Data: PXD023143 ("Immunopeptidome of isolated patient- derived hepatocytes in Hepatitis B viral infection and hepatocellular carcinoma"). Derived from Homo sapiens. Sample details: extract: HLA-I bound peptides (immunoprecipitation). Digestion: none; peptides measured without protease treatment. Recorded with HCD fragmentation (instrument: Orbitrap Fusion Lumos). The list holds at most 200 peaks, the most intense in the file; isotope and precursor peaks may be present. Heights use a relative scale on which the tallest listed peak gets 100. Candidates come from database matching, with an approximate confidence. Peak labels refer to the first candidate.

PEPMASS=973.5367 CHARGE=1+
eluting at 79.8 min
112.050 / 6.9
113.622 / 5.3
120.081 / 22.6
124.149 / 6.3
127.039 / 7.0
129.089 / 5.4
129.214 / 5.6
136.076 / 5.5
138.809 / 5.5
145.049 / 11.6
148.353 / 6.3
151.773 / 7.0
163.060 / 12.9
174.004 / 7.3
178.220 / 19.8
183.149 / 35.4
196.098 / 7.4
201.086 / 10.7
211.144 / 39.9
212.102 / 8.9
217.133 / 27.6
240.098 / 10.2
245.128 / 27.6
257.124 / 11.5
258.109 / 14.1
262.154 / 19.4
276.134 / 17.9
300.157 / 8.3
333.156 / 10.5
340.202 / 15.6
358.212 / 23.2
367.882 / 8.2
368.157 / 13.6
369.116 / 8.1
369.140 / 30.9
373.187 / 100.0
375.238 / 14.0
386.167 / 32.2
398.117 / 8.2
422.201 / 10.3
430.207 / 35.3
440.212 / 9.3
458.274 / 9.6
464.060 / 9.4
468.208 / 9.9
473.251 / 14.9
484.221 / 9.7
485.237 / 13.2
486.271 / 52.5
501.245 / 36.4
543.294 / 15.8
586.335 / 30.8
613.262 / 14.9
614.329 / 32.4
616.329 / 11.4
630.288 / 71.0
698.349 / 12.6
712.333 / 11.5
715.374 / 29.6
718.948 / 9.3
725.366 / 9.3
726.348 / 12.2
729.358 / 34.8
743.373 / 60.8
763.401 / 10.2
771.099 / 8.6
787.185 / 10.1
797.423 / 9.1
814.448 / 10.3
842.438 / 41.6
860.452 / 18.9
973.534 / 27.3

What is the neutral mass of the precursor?
It comes to 972.529 Da, via (m/z − 1.00728) × 1.

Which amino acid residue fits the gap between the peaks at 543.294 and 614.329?
They sit 71.035 apart, and that matches alanine (A) (residue mass 71.037).

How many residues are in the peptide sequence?
Peptide length = 9 residues.

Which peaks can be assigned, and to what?
PFQ internal (373.187), PFQGAE internal (630.288), b7 (743.373), b4 (486.271), b8 (842.438), b2 (211.144), PFQGA internal (501.245), a2 (183.149), PFQG internal (430.207), b6 (614.329), QGAE internal (386.167), a6 (586.335), a7 (715.374), prec (973.534), b3 (358.212), imm F (120.081), y8 (860.452), b5 (543.294), GAE internal (258.109), b7-NH3 (726.348), QGA internal (257.124), y6 (616.329), FQG internal (333.156), a8 (814.448), GAE-H2O internal (240.098), y7 (763.401), a4 (458.274), b7-H2O (725.366), AEV internal (300.157)

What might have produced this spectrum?
LPFQGAEVL 98%

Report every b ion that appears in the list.
b2, b3, b4, b5, b6, b7 and b8.